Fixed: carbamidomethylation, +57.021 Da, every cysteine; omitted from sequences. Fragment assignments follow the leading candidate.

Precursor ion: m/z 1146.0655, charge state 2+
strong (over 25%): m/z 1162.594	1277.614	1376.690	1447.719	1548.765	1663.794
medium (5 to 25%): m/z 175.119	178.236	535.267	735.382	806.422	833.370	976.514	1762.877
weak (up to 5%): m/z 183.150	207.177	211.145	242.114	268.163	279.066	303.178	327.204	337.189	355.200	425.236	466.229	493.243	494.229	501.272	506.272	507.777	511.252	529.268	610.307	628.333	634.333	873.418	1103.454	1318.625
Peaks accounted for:
  175.119 y1 +R
  303.178 y2 +Q
  535.267 y4 +TM
  634.333 y5 +V
  735.382 y6 +T
  806.422 y7 +A
  976.514 y9 +GI
  1162.594 y11 +GE
  1277.614 y12 +D
  1376.690 y13 +V
  1447.719 y14 +A
  1548.765 y15 +T
  1663.794 y16 +D
  1762.877 y17 +V
  529.268 b6
  628.333 b7 +V
  873.418 y17-17(2+)
  511.252 b6-18
  183.150 internal PL-28
  211.145 internal PL
  242.114 internal SGP
  355.200 internal SGPL
  425.236 internal PLVD
Best candidate: SSSGPLVDTAVDGEGIATVTMQR (prob. 99%)
Elemental formula: C94H159N27O37S; Calculated monoisotopic mass: 2290.1111 Da; Bonds covered: 14 of 22; Protein match: Enoyl-CoA delta isomerase 1, mitochondrial (LOC113501328, A0A7E5WCV4); Location: 22-44; Species: Trichoplusia ni; Neutral mass: 2290.116 Da; Specificity: one end was not made by the enzyme

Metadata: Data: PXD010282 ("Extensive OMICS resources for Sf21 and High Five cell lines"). Organisms in this study: Spodoptera frugiperda and Trichoplusia ni. Sample conditions: strain: High Five; material: cells; extract: tryptic peptides, high pH reversed-phase prefractionated; method: MaxQuant Andromeda peak list, HCD FTMS. Proteins were cut into peptides with trypsin. Note that fragments of known charge are reported as if singly charged.